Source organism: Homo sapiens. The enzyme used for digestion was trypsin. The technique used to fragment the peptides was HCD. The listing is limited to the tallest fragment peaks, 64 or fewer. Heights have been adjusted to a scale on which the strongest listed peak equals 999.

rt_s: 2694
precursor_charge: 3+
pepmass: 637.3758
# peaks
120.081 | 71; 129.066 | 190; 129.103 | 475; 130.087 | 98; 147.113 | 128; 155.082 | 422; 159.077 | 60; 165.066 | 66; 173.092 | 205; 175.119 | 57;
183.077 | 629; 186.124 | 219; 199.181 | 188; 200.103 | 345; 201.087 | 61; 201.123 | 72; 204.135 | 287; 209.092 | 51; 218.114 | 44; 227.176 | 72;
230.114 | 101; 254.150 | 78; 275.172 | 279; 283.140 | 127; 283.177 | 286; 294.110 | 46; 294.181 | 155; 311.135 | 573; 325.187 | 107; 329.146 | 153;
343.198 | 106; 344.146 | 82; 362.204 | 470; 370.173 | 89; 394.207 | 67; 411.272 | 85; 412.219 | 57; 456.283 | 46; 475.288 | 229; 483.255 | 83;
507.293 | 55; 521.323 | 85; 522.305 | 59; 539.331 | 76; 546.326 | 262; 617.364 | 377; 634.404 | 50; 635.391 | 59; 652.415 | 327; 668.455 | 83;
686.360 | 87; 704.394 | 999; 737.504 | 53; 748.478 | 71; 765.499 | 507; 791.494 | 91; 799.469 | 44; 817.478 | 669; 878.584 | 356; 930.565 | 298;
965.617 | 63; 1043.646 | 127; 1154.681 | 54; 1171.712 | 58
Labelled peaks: 129.066 -> internal AG, 129.103 -> y1-H2O, 130.087 -> y1-NH3, 147.113 -> y1, 155.082 -> internal PG, 159.077 -> internal SA, 173.092 -> a2, 183.077 -> b2-H2O, 186.124 -> y2-H2O, 199.181 -> internal LL-CO, 200.103 -> internal AQ, 201.087 -> b2, 201.123 -> internal LS, 204.135 -> y2, 227.176 -> internal LL, 230.114 -> internal SAA, 275.172 -> y3, 283.140 -> internal QPG, 283.177 -> internal PGK, 311.135 -> b3-H2O, 329.146 -> b3, 343.198 -> internal LSAA, 362.204 -> y4, 411.272 -> internal PGKK, 475.288 -> y5, 539.331 -> internal PGKKQ, 546.326 -> y6, 617.364 -> y7, 652.415 -> internal PGKKQL, 704.394 -> y8, 791.494 -> y16++, 799.469 -> y9-H2O, 817.478 -> y9, 930.565 -> y10, 1043.646 -> y11, 1154.681 -> y12-NH3, 1171.712 -> y12
Putative IDs:
1. EAQPGKKQLLLSAALSAGK [very high, 99%]
Elemental formula: C84H148N24O26
Error: +3.1 ppm
Measured neutral mass: 1909.106 Da